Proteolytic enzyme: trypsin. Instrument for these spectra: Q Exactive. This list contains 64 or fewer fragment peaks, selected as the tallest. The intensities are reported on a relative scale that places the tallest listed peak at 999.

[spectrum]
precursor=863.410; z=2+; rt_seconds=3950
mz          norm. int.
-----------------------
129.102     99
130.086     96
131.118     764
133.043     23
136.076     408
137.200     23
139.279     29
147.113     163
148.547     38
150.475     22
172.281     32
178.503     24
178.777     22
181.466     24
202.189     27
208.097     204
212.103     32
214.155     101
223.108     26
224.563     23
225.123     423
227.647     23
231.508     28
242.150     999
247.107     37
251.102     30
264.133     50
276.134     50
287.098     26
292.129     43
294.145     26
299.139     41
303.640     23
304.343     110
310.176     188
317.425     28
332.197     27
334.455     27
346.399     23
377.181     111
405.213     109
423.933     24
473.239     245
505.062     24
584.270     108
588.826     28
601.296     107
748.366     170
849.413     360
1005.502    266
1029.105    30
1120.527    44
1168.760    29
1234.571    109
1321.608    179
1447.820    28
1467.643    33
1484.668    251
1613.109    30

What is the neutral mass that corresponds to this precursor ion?
1724.805 Da, the result of (m/z minus 1.00728) times 2.

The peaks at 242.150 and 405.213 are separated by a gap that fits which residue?
Taking the difference yields 163.063, in agreement with tyrosine (Y), residue mass 163.063.

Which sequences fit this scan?
* LQYSNDGVTFQYYK [0.99]

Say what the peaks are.
b2 = 242.150 | b2-NH3 = 225.123 | imm Y = 136.076 | y6 = 849.413 | y8 = 1005.502 | y12 = 1484.668 | y3 = 473.239 | y2 = 310.176 | y11 = 1321.608 | y5 = 748.366 | y1 = 147.113 | int(TFQ) = 377.181 | b3 = 405.213 | y10 = 1234.571 | y4-NH3 = 584.270 | y4 = 601.296 | a2 = 214.155 | y1-H2O = 129.102 | y1-NH3 = 130.086 | int(QY-CO) = 264.133 | int(FQ) = 276.134 | y9 = 1120.527 | int(QY) = 292.129 | y12-NH3 = 1467.643 | int(YS) = 251.102 | int(YS-CO) = 223.108 | int(NDG) = 287.098

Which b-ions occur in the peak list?
b2 and b3.

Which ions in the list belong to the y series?
y1, y2, y3, y4, y5, y6, y8, y9, y10, y11 and y12.

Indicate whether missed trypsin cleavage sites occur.
No missed cleavages.

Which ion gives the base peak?
m/z 242.150 is due to b2, that is, the first 2 residues (LQ), charge 1+.